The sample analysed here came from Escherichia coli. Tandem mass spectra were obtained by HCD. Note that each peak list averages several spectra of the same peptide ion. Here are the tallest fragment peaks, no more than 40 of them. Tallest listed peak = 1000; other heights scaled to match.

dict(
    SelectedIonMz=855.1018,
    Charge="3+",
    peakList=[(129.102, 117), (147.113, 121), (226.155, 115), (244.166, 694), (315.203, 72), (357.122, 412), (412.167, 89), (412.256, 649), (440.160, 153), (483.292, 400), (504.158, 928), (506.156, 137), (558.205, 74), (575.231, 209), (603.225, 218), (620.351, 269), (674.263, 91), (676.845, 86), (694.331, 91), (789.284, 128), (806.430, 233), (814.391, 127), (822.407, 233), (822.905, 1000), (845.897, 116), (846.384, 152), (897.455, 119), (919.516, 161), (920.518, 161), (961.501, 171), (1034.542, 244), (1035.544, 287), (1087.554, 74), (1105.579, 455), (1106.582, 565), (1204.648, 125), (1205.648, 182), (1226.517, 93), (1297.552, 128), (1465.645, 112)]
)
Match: QSAAIDLRC[Carbamidomethyl]VNMVADLWHAPAPK (almost certain)
Chemical formula: C112H179N33O32S2; Calculated mass: 2562.2835 Da; Share of listed intensity explained: 50%; Stretches of unproven order: Q1-M12
Assigned peaks:
* 129.102 = y_1-H2O
* 147.113 = y_1
* 226.155 = y_2-H2O
* 244.166 = y_2
* 315.203 = y_3
* 412.256 = y_4
* 483.292 = y_5
* 620.351 = y_6
* 806.430 = y_7
* 919.516 = y_8
* 920.518 = y_8 isotope
* 1034.542 = y_9
* 1035.544 = y_9 isotope
* 1105.579 = y_10
* 1106.582 = y_10 isotope
* 1204.648 = y_11
* 1205.648 = y_11 isotope